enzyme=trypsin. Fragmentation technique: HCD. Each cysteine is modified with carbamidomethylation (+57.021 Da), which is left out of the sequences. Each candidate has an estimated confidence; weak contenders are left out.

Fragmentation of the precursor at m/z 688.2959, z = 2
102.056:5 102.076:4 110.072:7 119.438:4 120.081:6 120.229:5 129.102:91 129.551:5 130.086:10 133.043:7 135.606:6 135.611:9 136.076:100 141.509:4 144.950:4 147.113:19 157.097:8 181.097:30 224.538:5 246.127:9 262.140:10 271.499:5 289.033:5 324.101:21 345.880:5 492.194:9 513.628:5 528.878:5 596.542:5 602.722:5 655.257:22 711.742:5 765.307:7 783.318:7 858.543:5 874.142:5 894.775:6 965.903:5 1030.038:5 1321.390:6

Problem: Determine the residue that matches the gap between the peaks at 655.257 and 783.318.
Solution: For a gap of 128.061, the match is glutamine (Q), with residue mass 128.059.

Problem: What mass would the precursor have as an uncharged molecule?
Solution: Multiplying (m/z − 1.00728) by 2 gives a neutral mass of 1374.577 Da.

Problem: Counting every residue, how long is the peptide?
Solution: 11 residues.

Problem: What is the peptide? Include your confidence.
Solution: GVYCLQYDDDK
Estimated confidence: 0.99

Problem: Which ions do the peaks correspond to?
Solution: 129.102 [a2] | 130.086 [y1-NH3] | 133.043 [immonium C(cam)] | 136.076 [immonium Y] | 147.113 [y1] | 157.097 [b2] | 262.140 [y2] | 324.101 [int. YC] | 492.194 [y4] | 655.257 [y5] | 765.307 [y6-H2O] | 783.318 [y6]

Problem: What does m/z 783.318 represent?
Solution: The ion observed at m/z 783.318 is y6. It represents the last 6 residues (QYDDDK), charge 1+.

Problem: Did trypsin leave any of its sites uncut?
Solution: Count: 0.

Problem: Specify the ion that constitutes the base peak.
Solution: The identity of the m/z 136.076 peak is immonium Y: the immonium ion of tyrosine.

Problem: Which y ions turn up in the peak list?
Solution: y1, y2, y4, y5 and y6.